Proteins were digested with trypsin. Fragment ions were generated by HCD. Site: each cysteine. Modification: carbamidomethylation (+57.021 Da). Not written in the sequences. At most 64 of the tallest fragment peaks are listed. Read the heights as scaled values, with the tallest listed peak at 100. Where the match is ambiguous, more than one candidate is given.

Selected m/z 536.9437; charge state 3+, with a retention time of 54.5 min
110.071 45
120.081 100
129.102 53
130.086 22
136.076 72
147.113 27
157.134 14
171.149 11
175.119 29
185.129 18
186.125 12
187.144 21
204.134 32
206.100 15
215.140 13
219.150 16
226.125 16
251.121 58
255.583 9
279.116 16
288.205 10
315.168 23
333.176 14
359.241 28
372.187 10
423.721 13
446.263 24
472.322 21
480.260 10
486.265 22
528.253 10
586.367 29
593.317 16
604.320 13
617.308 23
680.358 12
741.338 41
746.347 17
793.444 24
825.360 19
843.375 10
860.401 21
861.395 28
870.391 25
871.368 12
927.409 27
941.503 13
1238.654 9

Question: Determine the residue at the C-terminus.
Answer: R, that is, arginine.

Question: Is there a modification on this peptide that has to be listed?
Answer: No.

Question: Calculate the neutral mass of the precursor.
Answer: Result 1607.809 Da; calc: (m/z − 1.00728) × 3.

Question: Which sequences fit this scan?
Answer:
#1 SREIMENYNIALR	firm

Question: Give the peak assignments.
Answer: 175.119 (y1 +R), 288.205 (y2 +L), 359.241 (y3 +A), 472.322 (y4 +I), 586.367 (y5 +N), 486.265 (b4), 617.308 (b5 +M), 746.347 (b6 +E), 860.401 (b7 +N), 423.721 (y7-NH3 2+), 226.125 (b2-H2O), 843.375 (b7-NH3), 136.076 (imm. Y)

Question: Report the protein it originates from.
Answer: Complement factor H-related protein 1 (CFHR1, Q03591), residues 269 to 281; it is shared, with other genes numbering 1.

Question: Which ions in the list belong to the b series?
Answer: b4, b5, b6 and b7.